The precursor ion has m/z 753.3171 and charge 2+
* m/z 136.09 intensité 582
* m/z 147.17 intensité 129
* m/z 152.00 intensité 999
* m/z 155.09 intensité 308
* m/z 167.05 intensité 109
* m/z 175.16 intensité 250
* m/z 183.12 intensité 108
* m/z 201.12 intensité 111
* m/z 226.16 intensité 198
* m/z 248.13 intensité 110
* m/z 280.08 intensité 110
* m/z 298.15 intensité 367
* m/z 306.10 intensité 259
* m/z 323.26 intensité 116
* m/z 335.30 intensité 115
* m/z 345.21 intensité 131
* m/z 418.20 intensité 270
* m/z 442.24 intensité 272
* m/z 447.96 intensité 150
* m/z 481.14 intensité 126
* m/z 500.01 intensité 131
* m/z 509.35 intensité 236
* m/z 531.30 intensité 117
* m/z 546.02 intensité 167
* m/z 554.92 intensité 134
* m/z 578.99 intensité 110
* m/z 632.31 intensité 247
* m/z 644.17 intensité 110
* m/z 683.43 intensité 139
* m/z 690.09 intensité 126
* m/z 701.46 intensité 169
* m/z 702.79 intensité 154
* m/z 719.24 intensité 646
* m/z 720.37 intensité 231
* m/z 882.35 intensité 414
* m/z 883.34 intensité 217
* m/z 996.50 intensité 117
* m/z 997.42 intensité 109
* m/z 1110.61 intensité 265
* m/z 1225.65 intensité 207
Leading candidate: S(ph)LDNNYSTLNER
Confidence: very strong, 99%
Mods: phosphorylation on S1 | Intensity explained: 46% | Protein match: Catenin delta-1 (Ctnnd1, P30999) | Measured neutral mass: 1504.620 Da
Assignments: y6 = 719.24, imm. Y = 136.09, y7 = 882.35, b3-98 = 298.15, y3 = 418.20, y9 = 1110.61, y1 = 175.16, y5 = 632.31, y6 iso1 = 720.37, y7 iso1 = 883.34, y10 = 1225.65, y4 = 531.30, y8 = 996.50, b2-98 = 183.12

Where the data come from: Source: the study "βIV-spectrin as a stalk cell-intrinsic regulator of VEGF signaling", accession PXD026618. The sample was taken from Mus musculus. Recorded for this sample: material: endothelial cells; extract: phosphopeptide enrichment, TiO2. Tandem mass spectra were obtained on Orbitrap Fusion Lumos. The fragment scans are low resolution (about ±0.5 m/z).